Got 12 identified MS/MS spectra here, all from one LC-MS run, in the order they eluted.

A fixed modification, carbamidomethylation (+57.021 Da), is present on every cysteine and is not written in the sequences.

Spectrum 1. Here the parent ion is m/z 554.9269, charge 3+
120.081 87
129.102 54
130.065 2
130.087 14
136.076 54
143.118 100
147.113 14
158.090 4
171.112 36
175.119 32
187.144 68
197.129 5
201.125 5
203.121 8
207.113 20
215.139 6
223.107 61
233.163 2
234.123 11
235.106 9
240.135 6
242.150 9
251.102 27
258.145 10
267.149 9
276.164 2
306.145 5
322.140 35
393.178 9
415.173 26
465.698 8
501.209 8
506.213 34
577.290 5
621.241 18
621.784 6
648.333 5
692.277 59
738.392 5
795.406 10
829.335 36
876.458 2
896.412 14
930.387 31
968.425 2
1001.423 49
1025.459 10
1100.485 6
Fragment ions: 175.119 is y1 +R, 506.213 is y4 +NCG, 621.241 is y5 +D, 692.277 is y6 +A, 829.335 is y7 +H, 415.173 is y7^2, 930.387 is y8 +T, 465.698 is y8^2, 1001.423 is y9 +A, 501.209 is y9^2, 1100.485 is y10 +V, 621.784 is y12^2 +AA, 171.112 is b2 +GI, 258.145 is b3 +S, 158.090 is y1-17, 240.135 is b3-18, 143.118 is a2, 201.125 is int. IS, 207.113 is int. YA-28, 223.107 is int. SY-28, 235.106 is int. YA, 242.150 is int. AAV, 251.102 is int. SY, 306.145 is int. YAA, 322.140 is int. SYA, 393.178 is int. SYAA, 136.076 is imm(Y)
Leading candidate: GISYAAVATHADNCGR (0.99)
Modifications: only the fixed ones
Backbone bonds with an ion: 11 of 15
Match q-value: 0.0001

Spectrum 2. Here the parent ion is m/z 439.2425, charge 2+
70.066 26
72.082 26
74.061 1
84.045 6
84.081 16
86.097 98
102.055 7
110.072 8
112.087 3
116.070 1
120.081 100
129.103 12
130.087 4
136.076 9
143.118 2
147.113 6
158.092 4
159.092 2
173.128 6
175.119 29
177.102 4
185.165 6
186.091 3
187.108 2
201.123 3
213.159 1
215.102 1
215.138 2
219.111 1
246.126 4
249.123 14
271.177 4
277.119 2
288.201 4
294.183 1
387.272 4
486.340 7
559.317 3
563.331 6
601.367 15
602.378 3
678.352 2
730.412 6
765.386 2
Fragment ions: 175.119 is y1 +R, 288.201 is y2 +L, 387.272 is y3 +V, 486.340 is y4 +V, 601.367 is y5 +D, 730.412 is y6 +E, 277.119 is b2 +FE, 158.092 is y1-17, 271.177 is y2-17, 249.123 is a2, 185.165 is int. VL-28, 187.108 is int. DV-28, 213.159 is int. VL, 215.102 is int. DV, 72.082 is imm(V), 84.045 is imm(E-18), 86.097 is imm(L/I), 102.055 is imm(E), 112.087 is imm(R-17), 120.081 is imm(F)
Leading candidate: FEDVVLR (0.99)
Modifications: none
Backbone bonds with an ion: 6 of 6
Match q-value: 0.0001

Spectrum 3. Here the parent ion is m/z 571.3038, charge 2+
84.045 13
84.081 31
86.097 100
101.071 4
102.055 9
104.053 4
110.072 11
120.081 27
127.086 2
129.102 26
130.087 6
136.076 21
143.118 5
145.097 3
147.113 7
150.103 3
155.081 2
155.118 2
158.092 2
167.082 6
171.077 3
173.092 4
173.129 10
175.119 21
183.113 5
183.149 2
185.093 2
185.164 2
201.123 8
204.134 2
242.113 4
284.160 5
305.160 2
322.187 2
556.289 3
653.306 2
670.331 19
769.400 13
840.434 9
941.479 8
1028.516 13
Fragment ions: 175.119 is y1 +R, 322.187 is y2 +F, 556.289 is y4 +SF, 670.331 is y5 +N, 769.400 is y6 +V, 840.434 is y7 +A, 941.479 is y8 +T, 1028.516 is y9 +S, 201.123 is b2 +IS, 158.092 is y1-17, 305.160 is y2-17, 653.306 is y5-17, 183.113 is b2-18, 284.160 is b3-18, 173.129 is a2, 145.097 is int. TA-28, 155.081 is int. TA-18, 173.092 is int. TA, 86.097 is imm(L/I), 120.081 is imm(F)
Leading candidate: ISTAVNSFFR (0.99)
Modifications: none
Backbone bonds with an ion: 8 of 9
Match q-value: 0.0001
Source protein: Syntaxin-21 (SYP21, Q39233)
Location: 43-52
Taxon: Arabidopsis thaliana

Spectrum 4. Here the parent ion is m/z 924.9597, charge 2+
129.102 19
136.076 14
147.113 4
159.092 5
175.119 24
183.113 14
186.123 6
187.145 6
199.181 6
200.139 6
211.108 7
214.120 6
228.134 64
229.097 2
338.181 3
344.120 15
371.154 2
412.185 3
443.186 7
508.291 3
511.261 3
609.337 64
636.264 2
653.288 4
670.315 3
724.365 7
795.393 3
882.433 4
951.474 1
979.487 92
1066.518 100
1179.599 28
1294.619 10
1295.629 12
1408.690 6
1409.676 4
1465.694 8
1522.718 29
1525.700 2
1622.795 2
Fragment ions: 175.119 is y1 +R, 338.181 is y2 +Y, 508.291 is y4 +GL, 609.337 is y5 +T, 724.365 is y6 +D, 795.393 is y7 +A, 882.433 is y8 +S, 979.487 is y9 +P, 1066.518 is y10 +S, 1179.599 is y11 +I, 1294.619 is y12 +D, 1408.690 is y13 +N, 1465.694 is y14 +G, 1522.718 is y15 +G, 228.134 is b2 +LN, 670.315 is b7, 211.108 is b2-17, 653.288 is b7-17, 200.139 is a2, 186.123 is int. NV-28, 214.120 is int. NV, 344.120 is int. GGND, 136.076 is imm(Y), 1295.629 is y12 iso1
Leading candidate: LNVGGNDISPSADTGLYR (0.99)
Modifications: none
Backbone bonds with an ion: 15 of 17
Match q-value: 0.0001

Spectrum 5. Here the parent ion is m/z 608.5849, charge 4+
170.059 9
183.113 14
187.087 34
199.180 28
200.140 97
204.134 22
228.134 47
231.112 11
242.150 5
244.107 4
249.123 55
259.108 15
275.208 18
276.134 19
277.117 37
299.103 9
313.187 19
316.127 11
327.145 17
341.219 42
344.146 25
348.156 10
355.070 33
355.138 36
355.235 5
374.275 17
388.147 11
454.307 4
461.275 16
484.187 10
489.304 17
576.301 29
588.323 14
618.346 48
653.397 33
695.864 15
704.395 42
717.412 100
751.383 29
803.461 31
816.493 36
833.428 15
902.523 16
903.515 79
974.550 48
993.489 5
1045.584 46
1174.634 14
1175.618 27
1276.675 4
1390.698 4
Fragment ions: 204.134 is y2 +GK, 461.275 is y4 +KE, 576.301 is y5 +D, 704.395 is y6 +K, 803.461 is y7 +V, 902.523 is y8 +V, 1175.618 is y11 +GSE, 588.323 is y11^2, 1276.675 is y12 +T, 695.864 is y13^2 +N, 833.428 is y15^2 +FQ, 228.134 is b2 +NI, 341.219 is b3 +L, 454.307 is b4 +I, 653.397 is b6 +QA, 751.383 is y14-17^2, 200.140 is a2, 313.187 is int. IQA, 355.235 is int. LIQ
Leading candidate: NILIQAIFQNTGSEVVKDKEGK (0.99)
Modifications: none
Backbone bonds with an ion: 14 of 21
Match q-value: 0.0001
Likely interfering peptide: EGWEFEAASVVEDVKK, 3+, precursor 608.30. Ions: 275.208 is y2, 374.275 is y3, 489.304 is y4, 618.346 is y5, 717.412 is y6, 903.515 is y8, 974.550 is y9, 1045.584 is y10, 1174.634 is y11

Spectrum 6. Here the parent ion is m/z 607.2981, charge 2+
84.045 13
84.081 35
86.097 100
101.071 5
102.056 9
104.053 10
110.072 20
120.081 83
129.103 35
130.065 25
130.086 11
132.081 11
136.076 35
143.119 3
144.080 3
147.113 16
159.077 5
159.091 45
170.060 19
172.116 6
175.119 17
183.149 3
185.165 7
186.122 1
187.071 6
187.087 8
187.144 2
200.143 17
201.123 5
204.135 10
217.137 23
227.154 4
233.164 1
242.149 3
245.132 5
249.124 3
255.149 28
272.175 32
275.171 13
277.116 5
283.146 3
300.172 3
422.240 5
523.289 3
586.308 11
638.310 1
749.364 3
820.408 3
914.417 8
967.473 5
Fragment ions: 147.113 is y1 +K, 204.135 is y2 +G, 275.171 is y3 +A, 422.240 is y4 +F, 523.289 is y5 +T, 638.310 is y6 +D, 914.417 is y8 +FE, 300.172 is b2 +WL, 129.103 is y1-18, 130.086 is y1-17, 186.122 is y2-18, 272.175 is a2, 249.124 is int. TF, 277.116 is int. FE, 84.045 is imm(E-18), 84.081 is imm(K-17), 86.097 is imm(L/I), 102.056 is imm(E), 120.081 is imm(F), 159.091 is imm(W)
Leading candidate: WLFEDTFAGK (0.99)
Modifications: none
Backbone bonds with an ion: 7 of 9
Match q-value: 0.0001

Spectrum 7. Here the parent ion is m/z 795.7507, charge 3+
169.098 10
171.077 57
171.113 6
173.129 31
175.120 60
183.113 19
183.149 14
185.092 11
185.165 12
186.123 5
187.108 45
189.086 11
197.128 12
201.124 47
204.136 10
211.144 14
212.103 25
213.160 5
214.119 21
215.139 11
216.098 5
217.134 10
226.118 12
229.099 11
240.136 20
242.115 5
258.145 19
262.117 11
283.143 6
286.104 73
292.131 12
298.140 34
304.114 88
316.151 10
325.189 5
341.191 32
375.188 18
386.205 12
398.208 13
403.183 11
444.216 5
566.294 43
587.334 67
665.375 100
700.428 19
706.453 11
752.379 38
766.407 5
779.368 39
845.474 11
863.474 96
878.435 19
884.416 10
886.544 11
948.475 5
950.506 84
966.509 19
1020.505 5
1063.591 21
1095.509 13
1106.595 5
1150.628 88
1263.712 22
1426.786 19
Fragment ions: 204.136 is y2 +GK, 341.191 is y3 +H, 665.375 is y6 +PNL, 766.407 is y7 +T, 863.474 is y8 +P, 950.506 is y9 +S, 1063.591 is y10 +L, 1150.628 is y11 +S, 1263.712 is y12 +I, 1426.786 is y13 +Y, 189.086 is b2 +ST, 304.114 is b3 +D, 403.183 is b4 +V, 186.123 is y2-18, 187.108 is y2-17, 845.474 is y8-18, 171.077 is b2-18, 286.104 is b3-18, 375.188 is a4, 171.113 is int. LG, 173.129 is int. SL-28, 183.113 is int. SL-18, 185.092 is int. SP, 185.165 is int. VL-28, 201.124 is int. SL, 212.103 is int. PN, 213.160 is int. VL, 240.136 is int. SLG-18, 258.145 is int. SLG, 292.131 is int. GAY, 298.140 is int. TDV-18, 316.151 is int. TDV, 325.189 is int. PNL
Leading candidate: STDVLDSLGAYISLSPTPNLHGK (0.99)
Modifications: none
Backbone bonds with an ion: 13 of 22
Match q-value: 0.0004

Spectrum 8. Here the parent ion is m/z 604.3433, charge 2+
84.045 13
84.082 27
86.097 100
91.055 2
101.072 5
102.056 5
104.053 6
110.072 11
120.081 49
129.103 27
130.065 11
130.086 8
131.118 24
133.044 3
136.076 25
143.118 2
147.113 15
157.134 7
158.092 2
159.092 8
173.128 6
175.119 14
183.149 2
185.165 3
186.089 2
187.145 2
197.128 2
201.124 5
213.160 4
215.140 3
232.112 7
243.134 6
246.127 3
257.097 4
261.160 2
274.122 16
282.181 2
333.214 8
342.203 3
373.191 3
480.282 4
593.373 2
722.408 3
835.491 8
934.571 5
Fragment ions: 147.113 is y1 +K, 333.214 is y3 +SV, 480.282 is y4 +F, 722.408 is y6 +EL, 835.491 is y7 +L, 934.571 is y8 +V, 274.122 is b2 +LC, 373.191 is b3 +V, 129.103 is y1-18, 130.086 is y1-17, 246.127 is a2, 185.165 is int. VL-28, 213.160 is int. VL, 215.140 is int. LE-28, 243.134 is int. LE, 261.160 is int. LF, 342.203 is int. VLE, 84.045 is imm(E-18), 84.082 is imm(K-17), 86.097 is imm(L/I), 102.056 is imm(E), 120.081 is imm(F), 133.044 is imm(C(cam))
Leading candidate: LCVLELFSVK (0.99)
Modifications: only the fixed ones
Backbone bonds with an ion: 6 of 9
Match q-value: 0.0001

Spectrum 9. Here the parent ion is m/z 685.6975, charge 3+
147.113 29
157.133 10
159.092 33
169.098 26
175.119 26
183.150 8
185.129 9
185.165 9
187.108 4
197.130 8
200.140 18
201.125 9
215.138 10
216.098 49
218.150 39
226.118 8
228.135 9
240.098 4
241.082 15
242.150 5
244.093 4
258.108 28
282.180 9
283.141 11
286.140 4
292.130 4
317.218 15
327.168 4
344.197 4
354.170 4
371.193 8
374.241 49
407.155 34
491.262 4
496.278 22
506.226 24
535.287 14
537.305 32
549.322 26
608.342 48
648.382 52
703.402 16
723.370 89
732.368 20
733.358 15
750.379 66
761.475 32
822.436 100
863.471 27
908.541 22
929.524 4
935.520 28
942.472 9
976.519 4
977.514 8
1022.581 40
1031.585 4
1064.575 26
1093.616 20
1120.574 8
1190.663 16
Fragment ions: 147.113 is y1 +K, 218.150 is y2 +A, 317.218 is y3 +V, 374.241 is y4 +G, 537.305 is y5 +Y, 608.342 is y6 +A, 723.370 is y7 +D, 822.436 is y8 +V, 935.520 is y9 +I, 1064.575 is y10 +E, 977.514 is y18^2, 216.098 is b2 +TN, 344.197 is b3 +K, 491.262 is b4 +F, 750.379 is b7 +TSA, 863.471 is b8 +I, 1120.574 is b10 +QE, 200.140 is y2-18, 201.125 is y2-17, 327.168 is b3-17, 732.368 is b7-18, 733.358 is b7-17, 157.133 is int. AI-28, 185.129 is int. AI, 228.135 is int. GVA, 240.098 is int. QE-18, 242.150 is int. IQ, 258.108 is int. QE, 286.140 is int. VDA, 292.130 is int. AYG, 371.193 is int. IQE, 407.155 is int. DAYG
Leading candidate: TNKFTSAIQEIVDAYGVAK (0.99)
Modifications: none
Backbone bonds with an ion: 16 of 18
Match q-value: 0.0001

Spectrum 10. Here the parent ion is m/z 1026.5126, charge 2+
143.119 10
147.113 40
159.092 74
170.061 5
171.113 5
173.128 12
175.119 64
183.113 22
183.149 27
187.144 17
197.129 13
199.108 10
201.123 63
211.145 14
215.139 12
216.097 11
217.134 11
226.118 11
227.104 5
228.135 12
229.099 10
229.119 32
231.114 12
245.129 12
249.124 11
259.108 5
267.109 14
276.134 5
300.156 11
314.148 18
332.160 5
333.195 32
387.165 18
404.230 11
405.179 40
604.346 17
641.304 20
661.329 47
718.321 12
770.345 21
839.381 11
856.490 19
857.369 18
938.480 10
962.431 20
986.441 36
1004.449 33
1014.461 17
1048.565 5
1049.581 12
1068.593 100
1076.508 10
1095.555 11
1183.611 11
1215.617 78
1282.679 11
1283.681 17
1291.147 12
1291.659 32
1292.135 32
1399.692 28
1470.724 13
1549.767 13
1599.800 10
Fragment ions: 147.113 is y1 +K, 333.195 is y2 +W, 404.230 is y3 +A, 604.346 is y5 +SL, 1048.565 is y9, 1282.679 is y11 +SF, 405.179 is b3 +EFQ, 641.304 is b5 +VH, 770.345 is b6 +E, 857.369 is b7 +S, 1004.449 is b8 +F, 259.108 is b2-18, 387.165 is b3-18, 839.381 is b7-18, 986.441 is b8-18, 249.124 is a2, 314.148 is int. SFP-18, 332.160 is int. SFP, 159.092 is imm(W)
Leading candidate: EFQVHESFPFSISLAWK (0.99)
Modifications: none
Backbone bonds with an ion: 9 of 16
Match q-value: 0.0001

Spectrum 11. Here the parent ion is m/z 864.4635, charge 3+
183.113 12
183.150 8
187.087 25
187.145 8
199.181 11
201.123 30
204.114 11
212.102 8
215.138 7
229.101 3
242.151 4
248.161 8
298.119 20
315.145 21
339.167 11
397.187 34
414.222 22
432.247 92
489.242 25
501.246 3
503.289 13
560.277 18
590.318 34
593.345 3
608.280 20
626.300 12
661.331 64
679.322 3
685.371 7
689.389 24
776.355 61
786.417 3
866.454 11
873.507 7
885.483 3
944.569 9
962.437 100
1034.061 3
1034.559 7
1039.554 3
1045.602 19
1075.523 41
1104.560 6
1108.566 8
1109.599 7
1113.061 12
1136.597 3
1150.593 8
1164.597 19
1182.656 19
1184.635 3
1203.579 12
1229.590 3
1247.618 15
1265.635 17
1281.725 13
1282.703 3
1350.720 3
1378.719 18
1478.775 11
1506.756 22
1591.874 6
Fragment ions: 248.161 is y2 +TK, 432.247 is y4 +PS, 503.289 is y5 +A, 590.318 is y6 +S, 689.389 is y7 +V, 873.507 is y9 +AL, 1045.602 is y11 +TA, 1182.656 is y12 +H, 1281.725 is y13 +V, 1034.061 is y20^2, 397.187 is b3 +(pyro)-QVW, 626.300 is b5 +QT, 608.280 is b5-18, 679.322 is b6-18, 183.113 is a2, 501.246 is int. SLYH, 1034.559 is y20^2 iso1
Leading candidate: (pyro)-QVWQTASLYHLVHTAALVSAPSTK (0.90)
Modifications: cyclisation to pyroglutamate on the N-terminus
Backbone bonds with an ion: 12 of 23
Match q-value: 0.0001

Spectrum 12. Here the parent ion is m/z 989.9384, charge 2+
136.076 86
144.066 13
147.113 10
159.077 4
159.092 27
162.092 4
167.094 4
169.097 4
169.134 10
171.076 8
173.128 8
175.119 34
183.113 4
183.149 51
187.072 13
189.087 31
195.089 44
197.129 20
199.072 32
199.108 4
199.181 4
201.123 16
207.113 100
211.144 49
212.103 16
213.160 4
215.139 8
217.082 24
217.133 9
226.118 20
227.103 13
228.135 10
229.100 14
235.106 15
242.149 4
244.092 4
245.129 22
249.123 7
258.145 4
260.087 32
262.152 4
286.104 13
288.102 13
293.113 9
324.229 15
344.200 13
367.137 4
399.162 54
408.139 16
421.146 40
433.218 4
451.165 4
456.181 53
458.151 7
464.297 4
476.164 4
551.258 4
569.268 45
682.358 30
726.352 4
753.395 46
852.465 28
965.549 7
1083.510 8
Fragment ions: 399.162 is y4, 456.181 is y5 +G, 569.268 is y6 +L, 682.358 is y7 +L, 753.395 is y8 +A, 852.465 is y9 +V, 965.549 is y10 +L, 217.082 is b2 +DT, 476.164 is b5 +SGD, 187.072 is y2-18, 244.092 is y3-18, 551.258 is y6-18, 199.072 is b2-18, 286.104 is b3-18, 458.151 is b5-18, 189.087 is a2, 260.087 is int. SGD, 344.200 is int. MLV, 367.137 is int. GHGD, 408.139 is int. DYE, 136.076 is imm(Y)
Leading candidate: DTSGDYEDMLVALLGHGDA (0.99)
Modifications: none
Backbone bonds with an ion: 9 of 18
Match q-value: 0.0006

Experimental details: Source species: Arabidopsis thaliana. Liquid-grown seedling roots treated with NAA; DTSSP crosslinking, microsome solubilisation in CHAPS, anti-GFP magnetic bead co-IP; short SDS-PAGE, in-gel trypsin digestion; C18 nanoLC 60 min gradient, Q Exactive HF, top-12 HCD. Recorded for this sample: strain: Col-0; material: roots; treatment: naphthyl acetic acid; dose: 5 µM; time: 3 days after treatment (17 days growth); medium: 0.3x Murashige and Skoog, 1% sucrose, liquid; extract: anti-GFP co-immunoprecipitation of crosslinked microsomes. The peptides result from digestion with trypsin.